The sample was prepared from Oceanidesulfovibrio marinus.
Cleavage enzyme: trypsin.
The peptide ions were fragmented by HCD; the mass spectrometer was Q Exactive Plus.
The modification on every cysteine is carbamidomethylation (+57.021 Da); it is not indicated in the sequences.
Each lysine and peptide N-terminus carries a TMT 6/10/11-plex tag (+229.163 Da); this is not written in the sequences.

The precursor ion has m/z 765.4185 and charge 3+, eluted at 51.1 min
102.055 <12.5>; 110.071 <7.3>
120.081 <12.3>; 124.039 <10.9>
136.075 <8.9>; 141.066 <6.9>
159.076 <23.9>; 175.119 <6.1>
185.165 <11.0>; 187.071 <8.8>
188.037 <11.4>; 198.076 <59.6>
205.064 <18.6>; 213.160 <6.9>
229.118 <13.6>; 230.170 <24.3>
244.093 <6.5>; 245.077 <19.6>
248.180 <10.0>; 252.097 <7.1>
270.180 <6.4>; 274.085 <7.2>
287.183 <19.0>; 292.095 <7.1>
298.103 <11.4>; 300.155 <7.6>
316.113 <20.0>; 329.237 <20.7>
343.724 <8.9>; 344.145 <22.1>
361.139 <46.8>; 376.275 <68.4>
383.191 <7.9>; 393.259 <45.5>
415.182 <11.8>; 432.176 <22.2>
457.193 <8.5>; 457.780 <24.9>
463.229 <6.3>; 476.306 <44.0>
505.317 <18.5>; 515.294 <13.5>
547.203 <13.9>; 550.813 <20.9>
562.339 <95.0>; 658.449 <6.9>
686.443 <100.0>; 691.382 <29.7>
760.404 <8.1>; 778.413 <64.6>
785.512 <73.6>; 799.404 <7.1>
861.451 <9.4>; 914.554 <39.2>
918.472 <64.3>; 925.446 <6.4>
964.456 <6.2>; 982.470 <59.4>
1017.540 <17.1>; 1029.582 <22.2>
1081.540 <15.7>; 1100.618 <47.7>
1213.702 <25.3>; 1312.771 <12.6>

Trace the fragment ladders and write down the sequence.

The precursor at m/z 765.4185, charge 3+, has a neutral mass of 2293.234 Da.

We read the y series from the C-terminus, starting from water plus a proton (19.018):
y1 376.275: +357.257 = K(+229.16)
y2 505.317: +129.042 = E
y3 562.339: +57.022 = G
y4 691.382: +129.043 = E
y5 778.413: +87.031 = S
y6 925.446: +147.033 = M(+15.99)
y7 982.470: +57.024 = G
y8 1081.540: +99.070 = V
Spacing between the final y ion and MH+: 1212.70 = residues not identified by this step

Start at 1.007 (a proton) and follow the b series from the N-terminus:
b1 329.237: +328.230 = V with the terminal +229.16
b2 476.306: +147.069 = F
b4 686.443: +210.137 = a gap that fits L/I + P (order open)
b5 785.512: +99.069 = V
b6 914.554: +129.042 = E
b7 1029.582: +115.028 = tentatively D
b8 1100.618: +71.036 = A
b9 1213.702: +113.084 = L/I
b10 1312.771: +99.069 = V

From these steps alone: VF(210.137 Da)VE(115.028 Da)ALVGM[Oxidation]SEGEK. Leu and Ile weigh the same, so both are written L.

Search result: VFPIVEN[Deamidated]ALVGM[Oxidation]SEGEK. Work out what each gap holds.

210.137 Da is PI, whose residues add up to 210.137.
115.028 Da is N[Deamidated], whose residues add up to 115.027.
Peptide mass: 2293.228 Da (calculated).

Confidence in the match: high
Identified fragments:
102.055  E immonium
120.081  F immonium
159.076  int(N[Deamidated]A-CO)
185.165  int(IV-CO)
187.071  int(N[Deamidated]A)
205.064  int(GM[Oxidation])
213.160  int(IV)
229.118  int(VE)
230.170  intact tag
245.077  int(EN[Deamidated])
270.180  int(LVG)
274.085  int(GM[Oxidation]S-H2O)
292.095  int(GM[Oxidation]S)
298.103  int(EN[Deamidated]A-H2O)
300.155  int(N[Deamidated]AL)
316.113  int(EN[Deamidated]A)
329.237  b1+
344.145  int(VEN[Deamidated])
376.275  y1+
415.182  int(VEN[Deamidated]A)
463.229  y6++
476.306  b2+
505.317  y2+
562.339  y3+
658.449  a4+
686.443  b4+
691.382  y4+
760.404  y5-H2O+
778.413  y5+
785.512  b5+
861.451  y14++
914.554  b6+
918.472  y7-CH4SO+
925.446  y6+
964.456  y7-H2O+
982.470  y7+
1017.540  y8-CH4SO+
1029.582  b7+
1081.540  y8+
1100.618  b8+
1213.702  b9+
1312.771  b10+